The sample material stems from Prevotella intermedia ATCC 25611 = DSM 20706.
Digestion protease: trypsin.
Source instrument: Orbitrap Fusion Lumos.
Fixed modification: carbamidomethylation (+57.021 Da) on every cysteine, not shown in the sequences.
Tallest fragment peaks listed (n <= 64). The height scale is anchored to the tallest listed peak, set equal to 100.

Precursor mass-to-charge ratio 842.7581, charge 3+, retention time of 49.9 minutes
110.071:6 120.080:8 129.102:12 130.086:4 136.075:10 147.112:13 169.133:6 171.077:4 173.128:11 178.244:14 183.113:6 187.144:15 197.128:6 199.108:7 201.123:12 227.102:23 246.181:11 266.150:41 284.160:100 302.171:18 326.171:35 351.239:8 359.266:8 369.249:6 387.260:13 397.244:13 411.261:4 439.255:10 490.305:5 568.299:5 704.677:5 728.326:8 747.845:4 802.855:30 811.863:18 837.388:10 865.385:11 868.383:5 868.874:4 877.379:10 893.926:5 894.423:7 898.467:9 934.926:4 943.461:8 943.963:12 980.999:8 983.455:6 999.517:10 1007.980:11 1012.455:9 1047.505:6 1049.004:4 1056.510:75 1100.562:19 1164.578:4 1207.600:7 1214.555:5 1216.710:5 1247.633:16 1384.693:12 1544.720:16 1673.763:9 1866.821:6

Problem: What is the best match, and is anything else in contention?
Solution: ISTIPEVIECHFTTGSYTMLVK
Confidence: 0.99

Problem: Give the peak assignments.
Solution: 110.071 (Imm-H), 120.080 (Imm-F), 129.102 (y1-H2O), 130.086 (y1-NH3), 136.075 (Imm-Y), 147.112 (y1), 173.128 (a2), 183.113 (b2-H2O), 199.108 (PE-CO internal), 201.123 (b2), 227.102 (PE internal), 246.181 (y2), 284.160 (b3-H2O), 302.171 (b3), 326.171 (PEV internal), 359.266 (y3), 397.244 (b4-H2O), 439.255 (IPEV internal), 490.305 (y4), 568.299 (PEVIE internal), 728.326 (PEVIEC internal), 837.388 (y14(2+)), 893.926 (y15(2+)), 894.423 (y15(2+) M+1), 898.467 (y8), 943.461 (y16(2+)), 943.963 (y16(2+) M+1), 999.517 (y9), 1007.980 (y17(2+)), 1047.505 (y18-H2O(2+)), 1056.510 (y18(2+)), 1100.562 (y10), 1247.633 (y11), 1384.693 (y12), 1544.720 (y13), 1673.763 (y14)

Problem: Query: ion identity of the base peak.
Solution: m/z 284.160 = b3-H2O; the first 3 residues (IST), charge 1+ after loss of water.

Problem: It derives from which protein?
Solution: Transcriptional regulator (CTM50_08845, A0A0H5B3Z9), residues 87 to 108; the same sequence is also encoded elsewhere (other genes: 1).